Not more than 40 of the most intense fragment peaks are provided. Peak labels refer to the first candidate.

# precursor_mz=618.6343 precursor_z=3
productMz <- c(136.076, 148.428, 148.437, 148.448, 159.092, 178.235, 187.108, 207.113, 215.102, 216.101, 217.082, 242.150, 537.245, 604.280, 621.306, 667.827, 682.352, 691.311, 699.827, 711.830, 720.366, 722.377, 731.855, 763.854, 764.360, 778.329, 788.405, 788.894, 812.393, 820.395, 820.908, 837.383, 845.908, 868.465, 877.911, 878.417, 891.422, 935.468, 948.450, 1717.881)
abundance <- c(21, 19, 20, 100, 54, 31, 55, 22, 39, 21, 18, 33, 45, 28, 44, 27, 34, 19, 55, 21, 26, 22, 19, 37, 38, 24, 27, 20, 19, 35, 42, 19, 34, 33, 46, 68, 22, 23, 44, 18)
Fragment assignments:
y5: 621.306
y11²⁺: 699.827
y12²⁺ +Q: 763.854
y13²⁺ +L: 820.395
y14²⁺ +D: 877.911
b2 +VD: 215.102
b6: 720.366
b8 +NN: 948.450
y5-NH3: 604.280
y11-CH4SO²⁺: 667.827
y11-NH3²⁺: 691.311
y12-CH4SO²⁺: 731.855
y14-CH4SO²⁺: 845.908
a2: 187.108
imm. W: 159.092
y12²⁺ isotope: 764.360
y14²⁺ isotope: 878.417
Candidate: VDLQEINNWVQAQM[+15.9949]K with a sodium ion in place of a proton (+21.982 Da) (unlocalised) [0.90]
Measured neutral mass: 1852.881 Da

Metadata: Sample origin: Mus musculus. Conditions of this sample: strain: MIN6; material: small extracellular vesicles from beta cells. Peptides were produced with trypsin as the protease. MS/MS on Orbitrap Fusion Lumos, fragmentation by HCD.